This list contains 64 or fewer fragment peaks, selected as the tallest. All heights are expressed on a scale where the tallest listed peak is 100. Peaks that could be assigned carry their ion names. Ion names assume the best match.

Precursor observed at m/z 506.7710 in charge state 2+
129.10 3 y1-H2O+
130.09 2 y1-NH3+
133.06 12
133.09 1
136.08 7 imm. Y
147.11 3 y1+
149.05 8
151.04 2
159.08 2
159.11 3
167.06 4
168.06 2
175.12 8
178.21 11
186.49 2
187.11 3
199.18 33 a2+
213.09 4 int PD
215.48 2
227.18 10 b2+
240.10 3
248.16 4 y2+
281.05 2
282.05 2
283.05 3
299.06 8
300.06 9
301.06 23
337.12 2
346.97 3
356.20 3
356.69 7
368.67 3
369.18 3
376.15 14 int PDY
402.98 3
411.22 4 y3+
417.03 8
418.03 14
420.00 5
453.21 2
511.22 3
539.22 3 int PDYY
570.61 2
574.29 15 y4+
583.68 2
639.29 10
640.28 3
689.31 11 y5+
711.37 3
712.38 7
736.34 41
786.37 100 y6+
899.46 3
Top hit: ILPDYYTK
Confidence: 99%
Formula: C49H73N9O14 | Monoisotopic mass: 1011.5277 Da | Precursor mass error: -0.2 ppm | Share of listed intensity explained: 47% | Cleavages seen: 6 of 7 | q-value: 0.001 | Observed mass: 1011.527 Da | Residues the ladder does not order: none

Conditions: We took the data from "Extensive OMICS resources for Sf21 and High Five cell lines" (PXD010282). Species in the dataset: Spodoptera frugiperda and Trichoplusia ni. Sample details: strain: High Five; material: cells; extract: tryptic peptides, high pH reversed-phase prefractionated; method: MaxQuant Andromeda peak list, HCD FTMS. The protease here was trypsin. Where isotope peaks gave a fragment's charge, it was converted to its singly charged m/z.